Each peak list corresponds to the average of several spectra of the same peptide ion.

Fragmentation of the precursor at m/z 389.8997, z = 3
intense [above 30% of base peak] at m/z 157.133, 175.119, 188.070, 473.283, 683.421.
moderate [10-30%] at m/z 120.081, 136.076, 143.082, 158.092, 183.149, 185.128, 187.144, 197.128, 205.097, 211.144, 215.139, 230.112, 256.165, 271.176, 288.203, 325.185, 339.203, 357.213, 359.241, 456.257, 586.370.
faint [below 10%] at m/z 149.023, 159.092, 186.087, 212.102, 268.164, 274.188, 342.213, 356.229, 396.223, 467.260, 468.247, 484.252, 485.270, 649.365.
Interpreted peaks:
m/z 175.12: y1
m/z 288.20: y2
m/z 359.24: y3
m/z 473.28: y4
m/z 586.37: y5
m/z 683.42: y6
m/z 342.21: y6++
m/z 143.08: b2
m/z 256.17: b3
m/z 357.21: b4
m/z 485.27: b5
m/z 158.09: y1-NH3
m/z 271.18: y2-NH3
m/z 456.26: y4-NH3
m/z 339.20: b4-H2O
m/z 467.26: b5-H2O
m/z 468.25: b5-NH3
m/z 157.13: internal-AL-CO
m/z 183.15: internal-PL-CO
m/z 185.13: internal-AL
m/z 186.09: internal-NA
m/z 187.14: internal-LT-CO
m/z 197.13: internal-LT-H2O
m/z 211.14: internal-PL
m/z 212.10: internal-TQ-H2O
m/z 215.14: internal-LT
m/z 230.11: internal-TQ
m/z 325.19: internal-PLN
m/z 396.22: internal-PLNA
Candidate sequences: {"AALTQPLNALR": "near certain"}
Monoisotopic mass: 1166.6772 Da | Bond coverage: 9 of 10 | Protein match: Bifunctional protein PutA (putA, P09546) | Species: Escherichia coli

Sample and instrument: The sample was taken from Escherichia coli. Which fragmentation method? HCD.